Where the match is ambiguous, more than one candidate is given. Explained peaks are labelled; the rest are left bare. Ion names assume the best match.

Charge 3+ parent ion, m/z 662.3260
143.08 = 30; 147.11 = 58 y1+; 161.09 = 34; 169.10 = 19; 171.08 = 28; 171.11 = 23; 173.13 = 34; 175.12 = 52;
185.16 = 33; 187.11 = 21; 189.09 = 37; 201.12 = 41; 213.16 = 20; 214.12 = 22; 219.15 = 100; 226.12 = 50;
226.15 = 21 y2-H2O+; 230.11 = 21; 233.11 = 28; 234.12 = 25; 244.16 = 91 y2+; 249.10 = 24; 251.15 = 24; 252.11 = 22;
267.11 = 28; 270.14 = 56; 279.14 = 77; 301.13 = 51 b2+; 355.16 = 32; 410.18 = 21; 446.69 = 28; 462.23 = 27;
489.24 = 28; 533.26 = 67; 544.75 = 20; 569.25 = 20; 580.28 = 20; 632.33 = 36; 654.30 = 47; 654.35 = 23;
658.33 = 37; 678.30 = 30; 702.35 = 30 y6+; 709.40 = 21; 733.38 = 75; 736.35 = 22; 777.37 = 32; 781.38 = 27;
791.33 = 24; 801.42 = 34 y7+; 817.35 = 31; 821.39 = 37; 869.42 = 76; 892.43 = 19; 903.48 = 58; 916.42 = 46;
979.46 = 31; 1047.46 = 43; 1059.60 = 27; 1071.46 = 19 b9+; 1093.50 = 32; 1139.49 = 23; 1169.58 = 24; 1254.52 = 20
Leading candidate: YHNNSQVNNIVHSSFPK (strong, 90%); else FVPQEVDHEGITVAATDR via the M+1 peak (very weak, 5%)
Mods: none
Elemental formula: C87H129N27O27
Monoisotopic mass: 1983.9551 Da
Precursor mass error: +0.5 ppm
Matched intensity: 14%
Bonds covered: 6 of 16
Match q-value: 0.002
Protein: WASP like actin nucleation promoting factor (WASL, A0A671Z227)
Organism: Sparus aurata
Residues the ladder does not order: Y1-H2, N3-N9, H12-F15
Looks chimeric with: STVISEHTVNPTEDC[Carbamidomethyl]SAYSHTWK (4+), giving b2+ 189.09, y5+ 658.33, y6+ 821.39, y7+ 892.43, y8+ 979.46, y9+ 1139.49, y10+ 1254.52

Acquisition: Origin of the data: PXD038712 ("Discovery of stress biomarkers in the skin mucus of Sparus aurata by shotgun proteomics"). The sample originates from Sparus aurata. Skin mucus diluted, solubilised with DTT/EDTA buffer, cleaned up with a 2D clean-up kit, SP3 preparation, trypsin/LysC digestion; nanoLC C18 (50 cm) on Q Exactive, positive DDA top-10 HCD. Sample conditions: material: skin mucus; treatment: repeated net-handling. The protease used was trypsin. The mass spectrometer was Q Exactive.